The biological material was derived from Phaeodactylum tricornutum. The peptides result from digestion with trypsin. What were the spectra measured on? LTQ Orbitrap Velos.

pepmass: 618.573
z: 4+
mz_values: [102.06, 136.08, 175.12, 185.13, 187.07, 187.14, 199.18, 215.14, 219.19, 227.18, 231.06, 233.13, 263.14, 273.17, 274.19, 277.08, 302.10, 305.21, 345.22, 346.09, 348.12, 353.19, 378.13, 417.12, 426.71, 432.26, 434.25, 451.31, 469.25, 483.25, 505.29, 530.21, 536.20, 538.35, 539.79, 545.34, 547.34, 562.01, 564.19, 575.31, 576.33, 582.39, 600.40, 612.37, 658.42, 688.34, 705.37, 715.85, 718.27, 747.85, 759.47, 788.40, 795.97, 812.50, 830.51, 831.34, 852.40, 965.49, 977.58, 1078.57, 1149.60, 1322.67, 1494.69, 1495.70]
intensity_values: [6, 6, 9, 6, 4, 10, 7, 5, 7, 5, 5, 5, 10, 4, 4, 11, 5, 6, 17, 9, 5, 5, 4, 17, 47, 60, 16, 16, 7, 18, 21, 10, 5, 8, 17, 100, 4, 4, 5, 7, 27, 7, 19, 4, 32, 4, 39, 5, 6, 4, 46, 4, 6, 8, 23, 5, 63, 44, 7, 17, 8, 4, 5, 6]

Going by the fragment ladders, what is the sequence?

Precursor m/z 618.573, charge 4+, neutral mass 2470.263 Da.

The y ions, taken from the C-terminus, build up from water plus a proton (19.018):
y1 175.12: +156.10 = R
y2 274.19: +99.07 = V
y3 345.22: +71.03 = A
y4 432.26: +87.04 = S
y5 545.34: +113.08 = L/I
y6 658.42: +113.08 = L/I
y7 759.47: +101.05 = T
y8 830.51: +71.04 = A
y9 977.58: +147.07 = F
y(n) 1322.67: +345.09 = a stretch of undetermined residues
Whole peptide (MH+) minus the last y ion: 1148.60 = a stretch of undetermined residues

Series: b; read from: N-terminus; start: a proton (1.007):
b1 434.25: +433.24 = E with the terminal +304.21
b2 505.29: +71.04 = A
b3 576.33: +71.04 = A
b4 705.37: +129.04 = E
b5 852.40: +147.03 = M(+15.99)
b6 965.49: +113.09 = L/I
b7 1078.57: +113.08 = L/I
b8 1149.60: +71.03 = A
b(n) 1494.69: +345.09 = a stretch of undetermined residues

That gives (itraq8)-EAAEM(ox)LLA{345.09}FATLLSAVR; these steps do not settle the rest. Any L could be I.

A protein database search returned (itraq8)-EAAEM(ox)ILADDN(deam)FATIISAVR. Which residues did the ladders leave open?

345.09: DDN(deam), 345.081 by calculation
Its calculated mass is 2470.257 Da, and the precursor gives 2470.263.

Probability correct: 90%
Fragment ions: y5 545.34, b5 852.40, y4 432.26, y7 759.47, b6 965.49, b4 705.37, y6 658.42, b3 576.33, y8 830.51, b2 505.29, b7 1078.57, int(ADDN(deam)) 417.12, y3 345.22, b1 434.25, int(EM(ox)) 277.08, int(TI-CO) 187.14, y1 175.12, int(DDN(deam)) 346.09, b8 1149.60, y8-H2O 812.50, y9 977.58, int(IL-CO) 199.18, Imm-E 102.06, whole tag 305.21, b11 13C 1495.70, int(LA) 185.13, int(IL) 227.18, int(TI) 215.14, b11 1494.69, int(DD) 231.06, int(AEM(ox)) 348.12, int(ADD) 302.10, y2 274.19, y5^2 273.17, y13-H2O^2 688.34, y12 1322.67, int(AD) 187.07, int(DN(deam)F) 378.13